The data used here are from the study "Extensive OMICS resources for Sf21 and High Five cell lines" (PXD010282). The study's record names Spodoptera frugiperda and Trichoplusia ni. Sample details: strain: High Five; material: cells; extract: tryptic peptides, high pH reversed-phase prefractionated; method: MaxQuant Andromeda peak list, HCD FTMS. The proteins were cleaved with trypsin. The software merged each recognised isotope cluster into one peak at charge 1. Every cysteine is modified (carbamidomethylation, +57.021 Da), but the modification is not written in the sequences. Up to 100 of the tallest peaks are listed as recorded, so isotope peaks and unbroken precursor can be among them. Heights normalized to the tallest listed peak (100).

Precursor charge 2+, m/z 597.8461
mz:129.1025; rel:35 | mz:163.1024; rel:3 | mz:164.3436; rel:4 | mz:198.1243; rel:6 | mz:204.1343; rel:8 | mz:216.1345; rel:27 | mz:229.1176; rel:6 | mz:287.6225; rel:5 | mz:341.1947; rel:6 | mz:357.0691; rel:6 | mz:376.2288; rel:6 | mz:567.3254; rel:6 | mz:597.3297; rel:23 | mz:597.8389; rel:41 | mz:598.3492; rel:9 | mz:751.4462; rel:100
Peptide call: LDSKPVTLHGK
P(correct): 90%
Lower-ranked matches: none close
Modifications: none
Calculated monoisotopic mass: 1193.6768 Da
Cleavages seen: 4 of 10
Precursor neutral mass: 1193.678 Da
Order not fixed by the main ion series: L1-D2, S3-K4, P5-L8, G10-K11
Annotation:
- y1-H2O, 129.1025
- int. SK-H2O, 198.1243
- y2, 204.1343
- int. SK, 216.1345
- b2, 229.1176
- y3, 341.1947
- y7 2+, 376.2288
- y7, 751.4462